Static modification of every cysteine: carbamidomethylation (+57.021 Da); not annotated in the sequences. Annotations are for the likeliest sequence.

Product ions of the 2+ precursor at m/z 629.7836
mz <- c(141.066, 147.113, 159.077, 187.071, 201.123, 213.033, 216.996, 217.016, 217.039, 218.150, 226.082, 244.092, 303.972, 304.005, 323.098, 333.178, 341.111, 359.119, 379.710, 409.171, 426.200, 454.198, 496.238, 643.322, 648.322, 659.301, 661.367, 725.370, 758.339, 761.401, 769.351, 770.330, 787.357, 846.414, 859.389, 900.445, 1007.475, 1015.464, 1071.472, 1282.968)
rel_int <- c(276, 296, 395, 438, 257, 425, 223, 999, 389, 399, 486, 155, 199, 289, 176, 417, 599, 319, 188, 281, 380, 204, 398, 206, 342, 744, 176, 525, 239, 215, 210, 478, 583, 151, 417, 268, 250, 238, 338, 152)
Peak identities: 147.113 is y1; 218.150 is y2; 333.178 is y3; 496.238 is y4; 659.301 is y5; 787.357 is y6; 900.445 is y7; 1015.464 is y8; 244.092 is b2; 359.119 is b3; 201.123 is y2-NH3; 769.351 is y6-H2O; 770.330 is y6-NH3; 226.082 is b2-H2O; 341.111 is b3-H2O; 454.198 is b4-H2O; 159.077 is internal DA-CO; 187.071 is internal DA
Likeliest peptide: ENDIQYYDAK
Confidence: 99%
Modified residues: none | Bond coverage: 8 of 9 | Source protein: Voltage-dependent calcium channel subunit alpha-2/delta-2a precursor (cacna2d2a, A0AB40E7N5) | Location: 126-135 | Species: Danio rerio | Observed mass: 1257.553 Da | Order not shown by the fragments: E1-N2

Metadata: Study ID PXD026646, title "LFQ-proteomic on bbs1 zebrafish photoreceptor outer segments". organism=Danio rerio. Sample conditions: material: photoreceptor outer segments (retina); genotype: bbs1 knockout; time: adult, 5 months; extract: sucrose gradient enriched outer segments. Proteins were cut into peptides with trypsin. Instrument and fragmentation method: Q Exactive HF, HCD.